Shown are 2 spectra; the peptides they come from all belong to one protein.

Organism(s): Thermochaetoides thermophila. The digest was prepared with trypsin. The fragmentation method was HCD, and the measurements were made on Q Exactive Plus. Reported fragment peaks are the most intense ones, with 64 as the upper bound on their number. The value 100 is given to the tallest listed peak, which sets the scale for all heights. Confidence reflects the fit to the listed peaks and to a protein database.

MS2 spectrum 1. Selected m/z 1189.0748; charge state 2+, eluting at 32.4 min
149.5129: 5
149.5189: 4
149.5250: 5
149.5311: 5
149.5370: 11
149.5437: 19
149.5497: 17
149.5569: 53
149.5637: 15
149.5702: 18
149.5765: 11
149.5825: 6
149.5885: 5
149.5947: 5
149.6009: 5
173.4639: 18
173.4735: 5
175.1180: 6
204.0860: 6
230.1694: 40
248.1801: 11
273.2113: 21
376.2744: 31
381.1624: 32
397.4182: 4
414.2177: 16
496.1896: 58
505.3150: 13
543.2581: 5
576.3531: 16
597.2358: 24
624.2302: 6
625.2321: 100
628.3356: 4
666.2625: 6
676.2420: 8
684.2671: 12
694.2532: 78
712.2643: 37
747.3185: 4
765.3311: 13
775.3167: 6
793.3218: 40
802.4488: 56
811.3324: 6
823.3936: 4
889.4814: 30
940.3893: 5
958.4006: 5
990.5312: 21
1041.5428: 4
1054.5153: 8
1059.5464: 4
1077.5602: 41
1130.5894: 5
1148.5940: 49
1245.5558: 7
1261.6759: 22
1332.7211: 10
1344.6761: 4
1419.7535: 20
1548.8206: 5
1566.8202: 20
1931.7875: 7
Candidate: (tmt)-C(triox)DESVFSALASTSPEAEK(tmt)
Probability correct: 90%
Peak identities: intact tag at 230.1694, y1 at 376.2744, b1 at 381.1624, b2 at 496.1896, y2 at 505.3150, y3 at 576.3531, a3 at 597.2358, b3 at 625.2321, a4 at 684.2671, b4-H2O at 694.2532, b4 at 712.2643, b5-H2O at 793.3218, y5 at 802.4488, b5 at 811.3324, y6 at 889.4814, b6-H2O at 940.3893, b6 at 958.4006, y7 at 990.5312, y8-H2O at 1059.5464, y8 at 1077.5602, y9-H2O at 1130.5894, y9 at 1148.5940, y10 at 1261.6759, y11 at 1332.7211, y12 at 1419.7535, y13-H2O at 1548.8206, y13 at 1566.8202

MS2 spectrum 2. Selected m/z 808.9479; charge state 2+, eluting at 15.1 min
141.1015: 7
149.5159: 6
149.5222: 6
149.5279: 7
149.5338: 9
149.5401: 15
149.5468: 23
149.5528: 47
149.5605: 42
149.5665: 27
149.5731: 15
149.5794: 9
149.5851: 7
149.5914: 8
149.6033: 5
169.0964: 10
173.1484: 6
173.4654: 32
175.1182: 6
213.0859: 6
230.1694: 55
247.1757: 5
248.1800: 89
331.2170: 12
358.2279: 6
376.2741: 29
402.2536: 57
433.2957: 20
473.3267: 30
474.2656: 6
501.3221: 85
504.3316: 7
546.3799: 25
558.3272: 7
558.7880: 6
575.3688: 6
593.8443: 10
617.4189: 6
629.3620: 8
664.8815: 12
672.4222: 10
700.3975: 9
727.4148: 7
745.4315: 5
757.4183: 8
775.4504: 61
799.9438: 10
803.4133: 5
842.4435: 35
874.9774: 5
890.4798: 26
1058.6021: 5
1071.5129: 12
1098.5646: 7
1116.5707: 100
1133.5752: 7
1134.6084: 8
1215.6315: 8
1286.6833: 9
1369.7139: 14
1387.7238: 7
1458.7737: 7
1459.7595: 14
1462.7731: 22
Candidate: (tmt)-TAVPEN(deam)GGDIGK(tmt)
Probability correct: 99%
Peak identities: intact tag at 230.1694, b1 at 331.2170, y1 at 376.2741, b2 at 402.2536, y2 at 433.2957, a3 at 473.3267, b3 at 501.3221, y3 at 546.3799, y9++ at 558.7880, b5 at 727.4148, y6 at 775.4504, prec-H2O++ at 799.9438, b6 at 842.4435, y7 at 890.4798, b9 at 1071.5129, y9-H2O at 1098.5646, y9 at 1116.5707, y10 at 1215.6315, y11 at 1286.6833

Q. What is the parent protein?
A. Dipeptidyl peptidase 3 (CTHT_0009590, G0S0D1, Chaetomium thermophilum).

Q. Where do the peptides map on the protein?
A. CDESVFSALASTSPEAEK (120-137), TAVPENGGDIGK (216-227).

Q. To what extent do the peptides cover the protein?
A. covered=30; length=717 residues; coverage=4%